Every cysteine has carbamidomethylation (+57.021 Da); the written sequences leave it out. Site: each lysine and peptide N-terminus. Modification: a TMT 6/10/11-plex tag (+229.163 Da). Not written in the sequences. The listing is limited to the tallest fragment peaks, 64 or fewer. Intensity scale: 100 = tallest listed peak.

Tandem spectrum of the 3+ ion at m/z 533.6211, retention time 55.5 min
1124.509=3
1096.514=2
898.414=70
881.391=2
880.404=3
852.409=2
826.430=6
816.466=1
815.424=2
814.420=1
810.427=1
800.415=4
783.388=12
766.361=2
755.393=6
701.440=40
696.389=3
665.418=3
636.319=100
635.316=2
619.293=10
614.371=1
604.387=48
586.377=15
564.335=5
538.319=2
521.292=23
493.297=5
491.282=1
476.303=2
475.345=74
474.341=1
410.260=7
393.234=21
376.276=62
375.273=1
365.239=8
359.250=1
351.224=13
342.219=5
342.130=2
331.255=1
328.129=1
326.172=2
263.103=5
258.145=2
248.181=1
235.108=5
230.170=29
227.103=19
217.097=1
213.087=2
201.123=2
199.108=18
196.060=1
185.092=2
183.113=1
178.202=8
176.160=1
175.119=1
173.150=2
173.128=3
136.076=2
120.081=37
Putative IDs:
#1 YQDFDPEVK, probability 99%
Mods: only the fixed ones | Calculated monoisotopic mass: 1597.8394 Da | Precursor error: +1.3 ppm | Intensity explained: 90% | Backbone bonds with an ion: 8 of 8 | Protein: Prothrombin (F2, P19221) | Residues: 250-258 | Protein's organism: Mus musculus
Explained peaks: 376.276 [y1]; 475.345 [y2]; 604.387 [y3]; 701.440 [y4]; 351.224 [y4²⁺]; 816.466 [y5]; 393.234 [b1]; 521.292 [b2]; 636.319 [b3]; 783.388 [b4]; 898.414 [b5]; 1124.509 [b7]; 359.250 [y1-NH3]; 586.377 [y3-H2O]; 342.219 [y4-H2O²⁺]; 619.293 [b3-NH3]; 766.361 [b4-NH3]; 880.404 [b5-H2O]; 881.391 [b5-NH3]; 365.239 [a1]; 493.297 [a2]; 755.393 [a4]; 1096.514 [a7]; 185.092 [int(DP-CO)]; 199.108 [int(PE-CO)]; 213.087 [int(DP)]; 227.103 [int(PE)]; 235.108 [int(DF-CO)]; 263.103 [int(DF)]; 326.172 [int(PEV)]; 342.130 [int(DPE)]; 120.081 [F immonium]; 136.076 [Y immonium]; 230.170 [intact tag]

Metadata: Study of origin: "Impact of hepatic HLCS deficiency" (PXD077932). The analysed material came from Mus musculus. The sample: run type: fraction series; material: liver; genotype: Hlcs floxed; time: 24 h fasted; tmt mix: eGFP-injected control and iCre-injected Hlcs liver knockout; fraction: 16. Enzymatic digestion was performed using trypsin. The peptide ions were fragmented by HCD; the mass spectrometer was Orbitrap Fusion Lumos.